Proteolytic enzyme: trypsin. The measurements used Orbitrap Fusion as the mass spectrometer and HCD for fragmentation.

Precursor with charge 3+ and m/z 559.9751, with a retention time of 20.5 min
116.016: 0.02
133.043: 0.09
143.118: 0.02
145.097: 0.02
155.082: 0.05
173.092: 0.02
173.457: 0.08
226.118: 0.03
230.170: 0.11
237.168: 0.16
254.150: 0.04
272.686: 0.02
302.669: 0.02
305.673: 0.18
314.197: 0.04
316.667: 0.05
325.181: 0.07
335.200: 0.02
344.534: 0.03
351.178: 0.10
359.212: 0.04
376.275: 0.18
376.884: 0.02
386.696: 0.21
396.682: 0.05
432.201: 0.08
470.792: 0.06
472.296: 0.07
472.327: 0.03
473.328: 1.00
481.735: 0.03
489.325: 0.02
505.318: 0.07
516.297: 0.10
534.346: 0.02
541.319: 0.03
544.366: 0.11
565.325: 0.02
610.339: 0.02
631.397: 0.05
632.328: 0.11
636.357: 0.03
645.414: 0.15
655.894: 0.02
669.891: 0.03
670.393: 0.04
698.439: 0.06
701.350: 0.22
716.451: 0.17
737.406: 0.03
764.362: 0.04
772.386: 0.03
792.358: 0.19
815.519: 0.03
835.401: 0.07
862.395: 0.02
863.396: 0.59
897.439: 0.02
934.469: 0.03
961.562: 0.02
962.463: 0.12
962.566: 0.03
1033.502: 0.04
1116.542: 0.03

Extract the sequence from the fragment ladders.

Taking the precursor at m/z 559.9751 with its charge of 3+, we get a neutral mass of 1676.903 Da.

y series, read from the C-terminus, starting from water plus a proton (19.018):
y1 376.275: +357.257 = K(+229.16)
y2 473.328: +97.053 = P
y3 544.366: +71.038 = A
y4 645.414: +101.048 = T
y5 716.451: +71.037 = A
y6 815.519: +99.068 = V
From the last y ion to the intact peptide (MH+): 862.39 = a stretch that the mass alone does not identify

Reading from the N-terminal end, the b series starts at a proton (1.007):
b1 359.212: +358.205 = E with the terminal +229.16
b2 472.296: +113.084 = L/I
b3 632.328: +160.032 = C(+57.02)
b4 792.358: +160.030 = C(+57.02)
b5 863.396: +71.038 = A
b6 962.463: +99.067 = V
b7 1033.502: +71.039 = A

The peptide in the match is [TMT6plex]-ELC[Carbamidomethyl]C[Carbamidomethyl]AVATAPK[TMT6plex], at 1676.900 Da by calculation. The mass differences alone cannot distinguish L from I.

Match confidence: 99%
Peaks accounted for: {"376.275": "y1", "473.328": "y2", "237.168": "y2²⁺", "544.366": "y3", "272.686": "y3²⁺", "645.414": "y4", "716.451": "y5", "815.519": "y6", "359.212": "b1", "472.296": "b2", "632.328": "b3", "792.358": "b4", "863.396": "b5", "962.463": "b6", "1033.502": "b7", "698.439": "y5-H2O", "1116.542": "b8-H2O", "764.362": "a4", "835.401": "a5", "934.469": "a6", "145.097": "int. AT-CO", "155.082": "int. AT-H2O", "173.092": "int. AT", "133.043": "imm C(cam)", "230.170": "intact tag"}